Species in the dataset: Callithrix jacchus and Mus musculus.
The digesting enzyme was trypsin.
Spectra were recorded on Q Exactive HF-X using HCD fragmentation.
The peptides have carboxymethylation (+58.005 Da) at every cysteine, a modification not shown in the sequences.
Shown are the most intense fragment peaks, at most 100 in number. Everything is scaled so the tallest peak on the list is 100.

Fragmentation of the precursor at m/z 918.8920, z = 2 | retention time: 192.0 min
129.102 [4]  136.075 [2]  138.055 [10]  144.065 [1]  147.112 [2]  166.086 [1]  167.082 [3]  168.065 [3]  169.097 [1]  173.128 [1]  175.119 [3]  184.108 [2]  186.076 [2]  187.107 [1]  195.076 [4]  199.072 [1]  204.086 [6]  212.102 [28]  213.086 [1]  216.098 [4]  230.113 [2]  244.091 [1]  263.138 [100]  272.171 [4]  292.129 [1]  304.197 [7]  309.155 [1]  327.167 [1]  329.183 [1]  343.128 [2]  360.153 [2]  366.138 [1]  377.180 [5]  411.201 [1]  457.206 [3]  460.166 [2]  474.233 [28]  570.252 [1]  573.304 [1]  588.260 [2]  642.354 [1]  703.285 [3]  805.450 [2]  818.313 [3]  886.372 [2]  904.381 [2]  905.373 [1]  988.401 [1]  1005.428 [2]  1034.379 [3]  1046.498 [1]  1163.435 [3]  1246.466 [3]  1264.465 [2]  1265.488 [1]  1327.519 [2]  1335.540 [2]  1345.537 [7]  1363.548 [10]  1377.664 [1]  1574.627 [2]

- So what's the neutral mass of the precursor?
  With 1.00728 as the proton mass, (m/z − 1.00728) × 2 = 1835.769 Da.

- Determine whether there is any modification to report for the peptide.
  No, none to report.

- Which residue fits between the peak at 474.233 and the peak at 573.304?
  With a residue mass of 99.068, valine (V) matches the gap of 99.071.

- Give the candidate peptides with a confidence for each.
  GDADTKDDSEETVPNPF
Certainty: 99%
Alternatives: none close

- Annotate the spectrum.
  - y1, 166.086
- internal PN-CO, 184.108
- internal PN, 212.102
- a3, 216.098
- b3, 244.091
- y2, 263.138
- internal PNP, 309.155
- y3-NH3, 360.153
- y3, 377.180
- y4-NH3, 457.206
- b5, 460.166
- y4, 474.233
- b6-H2O, 570.252
- y5, 573.304
- b6, 588.260
- b7, 703.285
- b8, 818.313
- b10, 1034.379
- b11, 1163.435
- b12-H2O, 1246.466
- b12, 1264.465
- b13-H2O, 1345.537
- b13, 1363.548
- b15, 1574.627

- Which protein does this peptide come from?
  Adducin 2 (ADD2, A0A2R8MXG8, Callithrix jacchus), residues 560 to 576.

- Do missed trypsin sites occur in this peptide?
  Yes, 1: after K6.